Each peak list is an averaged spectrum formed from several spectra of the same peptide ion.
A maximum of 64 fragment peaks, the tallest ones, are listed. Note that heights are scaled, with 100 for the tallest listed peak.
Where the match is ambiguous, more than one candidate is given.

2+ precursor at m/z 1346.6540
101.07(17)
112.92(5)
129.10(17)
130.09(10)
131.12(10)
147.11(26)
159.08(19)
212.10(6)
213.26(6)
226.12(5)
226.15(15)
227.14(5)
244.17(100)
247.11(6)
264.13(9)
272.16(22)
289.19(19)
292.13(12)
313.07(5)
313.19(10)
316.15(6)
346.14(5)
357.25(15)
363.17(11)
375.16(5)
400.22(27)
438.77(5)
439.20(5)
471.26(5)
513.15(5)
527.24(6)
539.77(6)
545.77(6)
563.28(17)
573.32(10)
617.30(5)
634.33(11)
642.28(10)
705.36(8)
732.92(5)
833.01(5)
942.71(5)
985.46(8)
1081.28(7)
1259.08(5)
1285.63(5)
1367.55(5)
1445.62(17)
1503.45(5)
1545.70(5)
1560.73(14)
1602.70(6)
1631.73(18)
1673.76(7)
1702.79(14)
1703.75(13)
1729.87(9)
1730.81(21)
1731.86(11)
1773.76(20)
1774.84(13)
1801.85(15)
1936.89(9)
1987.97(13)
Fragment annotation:
244.17: y2
400.22: b4
147.11: y1
272.16: b3
1730.81: y15
159.08: b2
563.28: b5
101.07: Imm-Q
129.10: y1-18
357.25: y3
1801.85: y16
226.15: y2-18
1560.73: y13
1987.97: y18
292.13: internal QY
634.33: b6
363.17: internal QYA
130.09: y1-17
313.19: internal ALQ
264.13: internal QY-28
985.46: y8
705.36: b7
1673.76: y14
617.30: b6-17
1259.08: y23-17^2
227.14: y2-17
Top hit: SALQYAASVAGLMITTEC[+57.0215]MVTDLPK plus a sodium ion in place of a proton (+21.982 Da), site not determined
Reliability: secure, 99%
Could also be: -
Protein: Chaperonin GroEL (groEL, P0A6F5)
Residues: 502-526
Protein's organism: Escherichia coli

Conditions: Sample source (organism): Escherichia coli. Note that fragmentation was by HCD.